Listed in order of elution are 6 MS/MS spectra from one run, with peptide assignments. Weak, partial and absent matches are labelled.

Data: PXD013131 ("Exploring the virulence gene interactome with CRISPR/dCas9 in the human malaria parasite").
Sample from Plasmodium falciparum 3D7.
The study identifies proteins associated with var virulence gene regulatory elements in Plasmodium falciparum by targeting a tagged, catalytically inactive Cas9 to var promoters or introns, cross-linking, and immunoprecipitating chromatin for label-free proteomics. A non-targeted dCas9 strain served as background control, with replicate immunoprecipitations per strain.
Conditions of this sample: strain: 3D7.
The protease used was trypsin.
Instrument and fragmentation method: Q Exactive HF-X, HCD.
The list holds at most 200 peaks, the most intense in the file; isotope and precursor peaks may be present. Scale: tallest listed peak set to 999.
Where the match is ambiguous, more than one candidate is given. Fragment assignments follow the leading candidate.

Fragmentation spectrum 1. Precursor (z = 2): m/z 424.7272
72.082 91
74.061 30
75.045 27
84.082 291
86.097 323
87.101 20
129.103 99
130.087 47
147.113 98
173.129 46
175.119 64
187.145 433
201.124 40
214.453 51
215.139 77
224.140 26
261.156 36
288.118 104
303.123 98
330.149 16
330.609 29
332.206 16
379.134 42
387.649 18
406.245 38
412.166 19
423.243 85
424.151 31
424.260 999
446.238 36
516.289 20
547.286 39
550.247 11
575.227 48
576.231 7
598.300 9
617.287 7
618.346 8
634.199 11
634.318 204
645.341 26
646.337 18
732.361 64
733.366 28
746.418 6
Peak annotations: 175.119 is y1; 446.238 is y4; 547.286 is y5; 634.318 is y6; 215.139 is b2; 617.287 is y6-NH3; 74.061 is a1; 187.145 is a2; 173.129 is internal LS-CO; 201.124 is internal LS; 72.082 is imm. V; 86.097 is imm. L/I; 87.101 is imm. L/I 13C
Best candidate: TLSTGVDR
Confidence in the match: 0.75
Observed mass: 847.440 Da

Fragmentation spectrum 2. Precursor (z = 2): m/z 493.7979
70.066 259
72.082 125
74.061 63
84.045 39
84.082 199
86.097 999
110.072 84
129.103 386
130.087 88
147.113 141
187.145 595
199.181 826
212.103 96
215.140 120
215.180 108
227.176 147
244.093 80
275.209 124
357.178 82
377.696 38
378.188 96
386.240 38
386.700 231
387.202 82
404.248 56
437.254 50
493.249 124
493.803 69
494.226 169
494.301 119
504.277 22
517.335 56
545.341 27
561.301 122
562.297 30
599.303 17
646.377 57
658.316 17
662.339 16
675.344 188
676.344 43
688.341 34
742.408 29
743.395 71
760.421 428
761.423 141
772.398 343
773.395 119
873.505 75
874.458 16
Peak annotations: 147.113 is y1; 275.209 is y2; 404.248 is y3; 517.335 is y4; 646.377 is y5; 760.421 is y6; 873.505 is y7; 437.254 is y7 2+; 227.176 is b2; 129.103 is y1-H2O; 130.087 is y1-NH3; 386.240 is y3-H2O; 742.408 is y6-H2O; 743.395 is y6-NH3; 199.181 is a2; 244.093 is internal NE; 357.178 is internal INE; 84.045 is imm. E-H2O; 84.082 is imm. K-NH3; 86.097 is imm. L/I; 761.423 is y6 13C
Best candidate: LINELEKK
Confidence in the match: 0.85
Alternative assignments: IINEIEKK (0.15)
I/L variants: identical fragment masses.
Matched intensity: 55%
Bond coverage: 7 of 7
Observed mass: 985.581 Da

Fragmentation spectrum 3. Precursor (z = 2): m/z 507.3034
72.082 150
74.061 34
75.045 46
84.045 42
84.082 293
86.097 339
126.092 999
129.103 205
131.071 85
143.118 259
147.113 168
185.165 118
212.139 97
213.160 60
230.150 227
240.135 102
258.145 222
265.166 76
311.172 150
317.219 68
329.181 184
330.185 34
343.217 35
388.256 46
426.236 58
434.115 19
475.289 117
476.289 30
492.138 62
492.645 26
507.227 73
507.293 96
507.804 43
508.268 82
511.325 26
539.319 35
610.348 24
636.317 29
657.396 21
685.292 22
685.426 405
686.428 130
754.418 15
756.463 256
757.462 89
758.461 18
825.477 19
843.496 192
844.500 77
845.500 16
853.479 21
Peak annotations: none
Best candidate: unknown
Observed mass: 1012.592 Da

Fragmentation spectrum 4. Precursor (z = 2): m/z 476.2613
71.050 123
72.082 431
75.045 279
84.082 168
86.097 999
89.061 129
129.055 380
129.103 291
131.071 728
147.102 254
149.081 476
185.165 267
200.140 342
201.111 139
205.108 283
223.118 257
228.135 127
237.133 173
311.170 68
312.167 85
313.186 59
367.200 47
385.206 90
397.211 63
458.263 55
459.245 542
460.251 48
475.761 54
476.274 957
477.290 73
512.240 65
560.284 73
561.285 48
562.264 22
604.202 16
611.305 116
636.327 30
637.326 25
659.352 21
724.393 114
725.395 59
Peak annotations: 397.211 is y3; 512.240 is y4; 611.305 is y5; 724.393 is y6; 228.135 is b2; 129.103 is y1-H2O; 200.140 is a2; 72.082 is imm. V; 84.082 is imm. K-NH3; 86.097 is imm. L/I; 725.395 is y6 13C
Best candidate: NLIVDSYK
Confidence in the match: 0.80
Observed mass: 950.508 Da

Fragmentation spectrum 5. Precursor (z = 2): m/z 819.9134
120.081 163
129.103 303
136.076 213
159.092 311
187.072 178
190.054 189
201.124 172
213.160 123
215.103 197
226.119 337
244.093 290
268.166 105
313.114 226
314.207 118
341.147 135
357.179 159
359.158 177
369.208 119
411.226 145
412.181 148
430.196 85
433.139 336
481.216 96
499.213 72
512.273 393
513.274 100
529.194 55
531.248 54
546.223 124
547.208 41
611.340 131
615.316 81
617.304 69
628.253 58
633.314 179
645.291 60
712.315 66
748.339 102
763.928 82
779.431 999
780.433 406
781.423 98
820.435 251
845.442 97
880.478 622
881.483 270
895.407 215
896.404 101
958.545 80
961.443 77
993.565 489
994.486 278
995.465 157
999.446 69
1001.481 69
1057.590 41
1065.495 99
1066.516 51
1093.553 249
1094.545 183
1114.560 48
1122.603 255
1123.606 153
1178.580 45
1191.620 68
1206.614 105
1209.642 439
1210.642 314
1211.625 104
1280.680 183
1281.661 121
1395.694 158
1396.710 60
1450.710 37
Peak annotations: none
Best candidate: unassigned
Observed mass: 1637.812 Da

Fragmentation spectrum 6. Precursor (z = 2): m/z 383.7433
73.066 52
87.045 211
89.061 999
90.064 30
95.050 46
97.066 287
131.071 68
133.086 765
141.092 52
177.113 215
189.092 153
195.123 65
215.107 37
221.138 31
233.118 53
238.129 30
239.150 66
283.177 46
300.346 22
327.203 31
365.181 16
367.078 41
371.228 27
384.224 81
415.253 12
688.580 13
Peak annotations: none
Best candidate: not identified
Observed mass: 765.472 Da